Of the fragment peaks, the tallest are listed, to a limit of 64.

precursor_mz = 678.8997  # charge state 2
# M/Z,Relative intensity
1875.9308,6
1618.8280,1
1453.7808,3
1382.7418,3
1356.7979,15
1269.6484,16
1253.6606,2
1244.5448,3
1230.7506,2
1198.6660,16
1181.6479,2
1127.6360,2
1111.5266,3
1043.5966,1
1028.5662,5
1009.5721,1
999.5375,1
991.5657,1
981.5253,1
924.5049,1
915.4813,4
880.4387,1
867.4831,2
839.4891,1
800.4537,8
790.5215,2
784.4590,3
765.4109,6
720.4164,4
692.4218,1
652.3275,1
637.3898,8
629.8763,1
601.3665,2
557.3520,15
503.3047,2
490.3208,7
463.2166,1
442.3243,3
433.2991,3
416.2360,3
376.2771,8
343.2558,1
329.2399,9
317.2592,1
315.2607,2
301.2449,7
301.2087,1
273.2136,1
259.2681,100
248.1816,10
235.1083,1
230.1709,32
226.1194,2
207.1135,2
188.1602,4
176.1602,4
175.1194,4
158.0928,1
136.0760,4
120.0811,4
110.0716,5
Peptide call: (tmt)-VLDYFGGK(tmt) - almost certain
Molecular formula: C59[13C]8H103N11[15N]2O16; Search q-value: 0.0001; Protein: CCA-adding enzyme (cca, P42977); Position in protein: 126-133
What each peak is: y1+ at 376.2771, y2+ at 433.2991, y3+ at 490.3208, y4+ at 637.3898, y5+ at 800.4537, y6+ at 915.4813, y7+ at 1028.5662, b1+ at 329.2399, b2+ at 442.3243, b3+ at 557.3520, b4+ at 720.4164, b5+ at 867.4831, b6+ at 924.5049, b7+ at 981.5253, a1+ at 301.2449, a4+ at 692.4218, a5+ at 839.4891, precursor+ at 1356.7979, imm F at 120.0811, imm Y at 136.0760, whole tag at 230.1709

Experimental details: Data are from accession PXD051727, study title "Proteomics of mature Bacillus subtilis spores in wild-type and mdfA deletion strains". In terms of species, the sample is from Bacillus subtilis PY79. Sample conditions: strain: PY79; material: mature spores; extract: high pH reversed-phase peptide fraction; fraction: 6. The proteins were cleaved with trypsin. Note that the instrument was Orbitrap Fusion.